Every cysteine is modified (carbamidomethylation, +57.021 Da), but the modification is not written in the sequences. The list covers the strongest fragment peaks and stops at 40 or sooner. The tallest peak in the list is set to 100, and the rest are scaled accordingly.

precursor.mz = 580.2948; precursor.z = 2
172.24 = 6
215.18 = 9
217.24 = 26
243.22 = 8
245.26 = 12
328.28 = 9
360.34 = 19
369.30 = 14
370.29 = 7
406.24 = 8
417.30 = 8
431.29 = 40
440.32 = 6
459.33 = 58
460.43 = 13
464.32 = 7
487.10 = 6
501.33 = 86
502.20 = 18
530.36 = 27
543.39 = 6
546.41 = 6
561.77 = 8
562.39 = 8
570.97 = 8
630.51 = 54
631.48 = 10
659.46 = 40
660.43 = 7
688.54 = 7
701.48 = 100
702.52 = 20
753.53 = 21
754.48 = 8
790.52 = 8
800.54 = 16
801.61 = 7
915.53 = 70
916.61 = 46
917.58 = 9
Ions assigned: {"a2": 217.24, "b2": 245.26, "b3": 360.34, "a4": 431.29, "b4": 459.33, "b4 M+1": 460.43, "y4": 501.33, "y4 M+1": 502.20, "b5": 530.36, "y5": 630.51, "y5 M+1": 631.48, "b6": 659.46, "b6 M+1": 660.43, "y6": 701.48, "y6 M+1": 702.52, "y7": 800.54, "y7 M+1": 801.61, "y8": 915.53, "y8 M+1": 916.61}
Best match: MIDVAEPTQR
Reliability: near certain
Chemical formula: C48H82N14O17S | Intensity explained: 79% | Neutral mass: 1158.575 Da | Residues whose order the peaks leave open: M1-I2, P7-R10

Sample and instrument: Organism(s): Bombyx mori. BmN4 lysate in Co-IP buffer with or without EDTA; anti-Ago3 antibody crosslinked to Protein G Dynabeads; SDS elution; nanoLC-MS/MS on LTQ Orbitrap Velos, positive mode, CID; Sequest HT search against UniProt Bombyx mori. Sample conditions: strain: BmN4; material: cell lysate; extract: anti-Ago3 immunoprecipitate. Enzyme used for proteolysis: trypsin. The instrument in this experiment was LTQ Orbitrap Velos; ions were fragmented by CID. Fragment m/z values are accurate only to about 0.5.